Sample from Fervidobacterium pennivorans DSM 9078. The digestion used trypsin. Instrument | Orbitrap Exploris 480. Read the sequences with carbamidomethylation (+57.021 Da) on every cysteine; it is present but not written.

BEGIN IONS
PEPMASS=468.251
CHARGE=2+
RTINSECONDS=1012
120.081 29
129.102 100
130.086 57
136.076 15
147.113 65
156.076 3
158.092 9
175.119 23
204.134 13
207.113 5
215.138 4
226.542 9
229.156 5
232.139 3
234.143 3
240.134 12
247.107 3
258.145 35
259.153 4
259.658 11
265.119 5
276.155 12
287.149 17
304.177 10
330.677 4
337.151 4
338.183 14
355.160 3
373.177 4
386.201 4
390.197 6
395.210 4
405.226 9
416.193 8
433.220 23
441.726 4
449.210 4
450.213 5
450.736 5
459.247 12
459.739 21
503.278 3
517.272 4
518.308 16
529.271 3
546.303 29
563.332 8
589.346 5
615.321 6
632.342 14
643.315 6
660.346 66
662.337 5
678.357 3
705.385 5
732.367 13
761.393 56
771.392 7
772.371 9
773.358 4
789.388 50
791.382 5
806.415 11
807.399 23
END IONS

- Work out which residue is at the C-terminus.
  Lysine (K)

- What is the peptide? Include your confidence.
  FREINEK
Confidence in the match: 0.98

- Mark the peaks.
  120.08 -> imm F, 129.10 -> y1-18, 130.09 -> y1-17, 147.11 -> y1, 258.15 -> y2-18, 276.16 -> y2, 287.15 -> b2-17, 304.18 -> b2, 330.68 -> b5(2+), 386.20 -> y6-17(2+), 390.20 -> y3, 405.23 -> a3, 416.19 -> b3-17, 433.22 -> b3, 459.25 -> precursor-18(2+), 459.74 -> precursor-17(2+), 503.28 -> y4, 518.31 -> a4, 546.30 -> b4, 643.32 -> b5-17, 660.35 -> b5, 761.39 -> a6, 789.39 -> b6

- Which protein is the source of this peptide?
  ABC-type multidrug transport system, ATPase and permease component (Ferpe_0389, H9UAI6), residues 280 to 286.

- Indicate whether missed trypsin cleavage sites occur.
  The enzyme failed to cut after R2, giving a count of 1.

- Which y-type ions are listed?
  y1, y2, y3 and y4.